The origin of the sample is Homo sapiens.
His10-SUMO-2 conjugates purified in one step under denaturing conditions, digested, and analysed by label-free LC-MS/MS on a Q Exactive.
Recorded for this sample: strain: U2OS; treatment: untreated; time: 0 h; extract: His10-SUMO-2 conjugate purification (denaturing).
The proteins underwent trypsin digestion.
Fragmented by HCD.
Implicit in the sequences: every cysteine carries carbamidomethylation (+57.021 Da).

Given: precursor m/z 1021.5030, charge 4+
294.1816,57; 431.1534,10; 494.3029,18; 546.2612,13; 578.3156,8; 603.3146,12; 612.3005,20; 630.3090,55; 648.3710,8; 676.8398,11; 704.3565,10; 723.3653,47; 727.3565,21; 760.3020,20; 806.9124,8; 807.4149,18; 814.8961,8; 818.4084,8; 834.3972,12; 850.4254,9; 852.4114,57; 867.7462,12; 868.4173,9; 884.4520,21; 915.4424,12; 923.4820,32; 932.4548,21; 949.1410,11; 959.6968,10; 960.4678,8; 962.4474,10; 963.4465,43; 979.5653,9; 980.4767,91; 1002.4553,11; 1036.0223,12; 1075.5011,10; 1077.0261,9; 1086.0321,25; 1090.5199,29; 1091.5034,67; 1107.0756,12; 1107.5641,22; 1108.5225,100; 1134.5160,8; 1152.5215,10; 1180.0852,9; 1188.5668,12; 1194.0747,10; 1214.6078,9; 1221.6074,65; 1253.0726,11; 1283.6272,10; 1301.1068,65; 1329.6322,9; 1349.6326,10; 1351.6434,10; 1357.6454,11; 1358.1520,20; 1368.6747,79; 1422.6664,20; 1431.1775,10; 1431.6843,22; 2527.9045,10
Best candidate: VDTGKEPPVGTTTSTQNKPMTWEDIFIQQENDSIFK via the M+1 peak
Confidence: fairly high
Modified residues: none
Monoisotopic mass: 4080.9626 Da
Intensity explained: 74%
Bond coverage: 14 of 35
Order not shown by the fragments: V1-E6, P8-V9, G10-T13, S14-T21, W22-D24, N31-D32, S33-I34, F35-K36
Fragment ions: [(1108.52, "y9"), (980.48, "y8"), (1368.67, "y11"), (1091.50, "y9-NH3"), (1301.11, "b24²⁺"), (1221.61, "y10"), (852.41, "y7"), (294.18, "y2"), (630.31, "b6"), (723.37, "y6"), (963.45, "y8-NH3"), (923.48, "b9"), (1090.52, "y9-H2O"), (1086.03, "b21²⁺"), (1431.68, "b26²⁺ isotope"), (727.36, "b7"), (612.30, "b6-H2O"), (1422.67, "b26-NH3²⁺"), (1358.15, "b25²⁺ isotope"), (494.30, "y4"), (546.26, "y9-NH3²⁺"), (834.40, "y7-H2O"), (867.75, "b24³⁺"), (1357.65, "b25²⁺"), (676.84, "b14-H2O²⁺"), (1283.63, "b13"), (1431.18, "b26²⁺"), (431.15, "internal WED"), (962.45, "y8-H2O"), (1351.64, "y11-NH3"), (1077.03, "b21-H2O²⁺")]